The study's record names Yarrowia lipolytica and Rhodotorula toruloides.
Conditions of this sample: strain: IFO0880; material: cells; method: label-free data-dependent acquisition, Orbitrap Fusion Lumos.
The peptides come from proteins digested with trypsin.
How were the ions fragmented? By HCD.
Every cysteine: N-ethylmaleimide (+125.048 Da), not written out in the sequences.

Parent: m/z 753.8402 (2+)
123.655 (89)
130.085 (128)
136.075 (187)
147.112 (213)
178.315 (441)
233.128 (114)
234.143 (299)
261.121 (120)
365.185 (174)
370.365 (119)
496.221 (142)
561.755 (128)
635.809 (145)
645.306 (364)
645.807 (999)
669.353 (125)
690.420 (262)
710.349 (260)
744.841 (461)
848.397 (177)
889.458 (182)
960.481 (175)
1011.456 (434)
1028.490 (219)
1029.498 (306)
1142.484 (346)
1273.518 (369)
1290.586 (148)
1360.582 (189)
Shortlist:
- LRDASMSSYMMSK	0.85
- something else	0.15
Mods: none
Molecular formula: C61H103N17O21S3
Mass error: -1.2 ppm
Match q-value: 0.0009
Precursor neutral mass: 1505.666 Da
Peptide ends: one end was not made by the enzyme
Annotation: precursor-18^2+ 744.841, b9 1011.456, b11 1273.518, b10 1142.484, y2 234.143, y1 147.112, b12 1360.582, immonium Y 136.075, b8 848.397, y3 365.185, y4 496.221, y1-17 130.085